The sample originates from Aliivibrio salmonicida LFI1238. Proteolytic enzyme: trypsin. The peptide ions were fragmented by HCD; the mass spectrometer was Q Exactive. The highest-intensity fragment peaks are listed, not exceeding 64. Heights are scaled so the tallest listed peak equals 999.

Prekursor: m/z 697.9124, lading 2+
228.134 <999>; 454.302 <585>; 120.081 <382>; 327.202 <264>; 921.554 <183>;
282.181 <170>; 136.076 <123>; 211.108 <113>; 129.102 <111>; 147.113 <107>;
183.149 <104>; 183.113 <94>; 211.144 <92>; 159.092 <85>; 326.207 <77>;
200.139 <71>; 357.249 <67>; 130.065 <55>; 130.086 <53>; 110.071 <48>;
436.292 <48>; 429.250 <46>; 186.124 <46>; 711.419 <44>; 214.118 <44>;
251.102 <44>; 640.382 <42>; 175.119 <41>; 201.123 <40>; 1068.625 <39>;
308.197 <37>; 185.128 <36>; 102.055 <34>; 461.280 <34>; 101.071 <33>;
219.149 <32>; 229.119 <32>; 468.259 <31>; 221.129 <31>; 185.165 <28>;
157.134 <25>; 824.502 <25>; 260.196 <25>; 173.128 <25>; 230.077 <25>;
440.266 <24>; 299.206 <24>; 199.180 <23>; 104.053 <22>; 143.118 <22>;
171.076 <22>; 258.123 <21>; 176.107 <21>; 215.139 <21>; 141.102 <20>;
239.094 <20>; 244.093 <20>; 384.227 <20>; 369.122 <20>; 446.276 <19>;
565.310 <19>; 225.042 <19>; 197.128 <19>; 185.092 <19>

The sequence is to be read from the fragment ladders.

A neutral mass of 1393.810 Da follows from the precursor at m/z 697.9124 with charge 2+.

y-ion ladder, read starting at the C-terminus, from H2O plus a proton (19.018):
y1 147.113: +128.095 = K
y2 260.196: +113.083 = L/I
y3 357.249: +97.053 = P
y4 454.302: +97.053 = P
y5 640.382: +186.080 = W
y6 711.419: +71.037 = A
y7 824.502: +113.083 = L/I
y8 921.554: +97.052 = P
y9 1068.625: +147.071 = F
Intact peptide (MH+) less the final y ion: 326.19 = unidentified residues

For the b series, read from the N-terminus and start from a proton (1.007):
b2 228.134: +227.127 = tentatively A + R, or L/I + N, or Q + V, order unknown
b3 327.202: +99.068 = V

Sequence with mass gaps: {227.127}VFPLAWPPLK. Mass does not tell L from I, so L stands for either.

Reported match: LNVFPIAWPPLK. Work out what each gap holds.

The gap of 227.127 is LN, calculated 227.127.
Calculated mass 1393.812 Da; observed 1393.810 Da.

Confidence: near certain
Annotation: 120.08 (imm(F)); 129.10 (y1-H2O); 130.09 (y1-NH3); 147.11 (y1); 157.13 (int IA-CO); 159.09 (imm(W)); 183.15 (int PI-CO); 185.13 (int IA); 186.12 (int NV-CO); 200.14 (a2); 211.11 (b2-NH3); 211.14 (int PI); 214.12 (int NV); 228.13 (b2); 258.12 (int AW); 260.20 (y2); 282.18 (int PIA); 299.21 (a3); 308.20 (int PPL); 327.20 (b3); 357.25 (y3); 429.25 (int FPIA); 436.29 (y4-H2O); 454.30 (y4); 461.28 (y8(2+)); 468.26 (int PIAW); 565.31 (int PIAWP); 640.38 (y5); 711.42 (y6); 824.50 (y7); 921.55 (y8); 1068.63 (y9)